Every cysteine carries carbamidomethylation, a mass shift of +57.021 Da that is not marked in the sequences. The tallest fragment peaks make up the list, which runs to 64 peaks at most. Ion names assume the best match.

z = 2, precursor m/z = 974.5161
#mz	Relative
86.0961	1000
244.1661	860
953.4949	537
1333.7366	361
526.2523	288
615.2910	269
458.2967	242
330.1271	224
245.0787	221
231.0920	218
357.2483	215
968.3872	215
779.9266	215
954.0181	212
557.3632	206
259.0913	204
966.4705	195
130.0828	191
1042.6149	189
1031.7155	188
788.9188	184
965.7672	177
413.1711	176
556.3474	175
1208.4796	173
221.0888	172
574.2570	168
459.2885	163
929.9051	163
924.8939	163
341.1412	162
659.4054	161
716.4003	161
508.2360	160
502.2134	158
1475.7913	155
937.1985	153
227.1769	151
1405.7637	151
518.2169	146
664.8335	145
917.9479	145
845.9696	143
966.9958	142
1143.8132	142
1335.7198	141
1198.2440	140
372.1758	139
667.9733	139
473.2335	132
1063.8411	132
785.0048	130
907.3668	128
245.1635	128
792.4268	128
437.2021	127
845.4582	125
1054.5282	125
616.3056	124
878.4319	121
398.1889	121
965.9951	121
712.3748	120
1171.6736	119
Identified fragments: y2 +PK = 244.17 | y3 +L = 357.25 | y4 +T = 458.30 | y5 +V = 557.36 | y10 = 1042.61 | y12 +YQ = 1333.74 | y14 +AA = 1475.79 | y15^2 +T = 788.92 | y16^2 +I = 845.46 | b2 +EE = 259.09 | b3 +I = 372.18 | b4 +T = 473.23 | b6 +AA = 615.29 | y15-18^2 = 779.93 | b5-18 = 526.25 | parent-17^2 = 966.00 | imm(L/I) = 86.10
Sequence: EEITAAYQN(deam)GVLTVTLPK (prob. 75%); none of these (prob. 25%)

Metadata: Derived from Haloferax mediterranei ATCC 33500. Membrane pellet solubilised with Triton X-100, enriched by DEAE-Sepharose then Q-Sepharose; TCA precipitation, reduction, alkylation, trypsin in-solution digestion, C18 desalting; Agilent 1290 LC with AdvanceBio peptide mapping column, 6550 QTOF, positive ESI, Auto MS/MS top 20. Digestion was done with trypsin. Precursors were fragmented using CID.